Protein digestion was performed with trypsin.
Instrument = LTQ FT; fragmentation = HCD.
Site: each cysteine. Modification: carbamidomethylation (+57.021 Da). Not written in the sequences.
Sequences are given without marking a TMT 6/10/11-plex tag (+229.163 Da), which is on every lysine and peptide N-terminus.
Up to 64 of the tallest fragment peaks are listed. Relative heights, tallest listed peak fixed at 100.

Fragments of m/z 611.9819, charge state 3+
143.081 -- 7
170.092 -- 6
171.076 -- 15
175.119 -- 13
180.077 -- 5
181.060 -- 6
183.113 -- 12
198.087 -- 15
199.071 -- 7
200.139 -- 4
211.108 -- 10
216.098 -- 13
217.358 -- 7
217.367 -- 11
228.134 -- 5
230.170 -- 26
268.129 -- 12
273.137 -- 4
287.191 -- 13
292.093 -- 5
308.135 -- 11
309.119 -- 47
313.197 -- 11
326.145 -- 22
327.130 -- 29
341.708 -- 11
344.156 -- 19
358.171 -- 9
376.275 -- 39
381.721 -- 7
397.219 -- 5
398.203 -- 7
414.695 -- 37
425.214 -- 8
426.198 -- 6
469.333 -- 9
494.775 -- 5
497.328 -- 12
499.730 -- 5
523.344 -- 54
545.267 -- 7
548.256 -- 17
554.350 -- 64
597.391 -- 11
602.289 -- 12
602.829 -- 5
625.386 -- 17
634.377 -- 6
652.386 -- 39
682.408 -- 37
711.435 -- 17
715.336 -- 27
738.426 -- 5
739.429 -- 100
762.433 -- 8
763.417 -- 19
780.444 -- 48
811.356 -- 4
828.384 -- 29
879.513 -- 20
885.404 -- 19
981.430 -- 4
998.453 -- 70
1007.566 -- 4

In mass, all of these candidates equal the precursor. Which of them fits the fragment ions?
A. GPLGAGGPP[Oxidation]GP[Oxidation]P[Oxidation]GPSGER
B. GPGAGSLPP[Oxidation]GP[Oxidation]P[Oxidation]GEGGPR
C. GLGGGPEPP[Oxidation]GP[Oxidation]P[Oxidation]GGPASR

A; GPLGAGGPP[Oxidation]GP[Oxidation]P[Oxidation]GPSGER. b and y ions with a match: 18 for A, 2 for B and 2 for C.

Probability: 90%
Matched peaks:
mz,ion
143.08,int. P[Oxidation]G-CO
171.08,int. P[Oxidation]G
175.12,y1
183.11,int. PP[Oxidation]-CO
211.11,int. PP[Oxidation]
216.10,y4-NH3^2
230.17,whole tag
268.13,int. GPP[Oxidation]
273.14,y5^2
287.19,b1
344.16,y3-NH3
358.17,y7^2
414.70,y8^2
469.33,a3
497.33,b3
499.73,y10^2
545.27,y5
548.26,y11^2
554.35,b4
597.39,a5
602.29,y6
625.39,b5
682.41,b6
711.44,a7
715.34,y7
739.43,b7
811.36,y8-NH3
828.38,y8
885.40,y9
981.43,y10-NH3
998.45,y10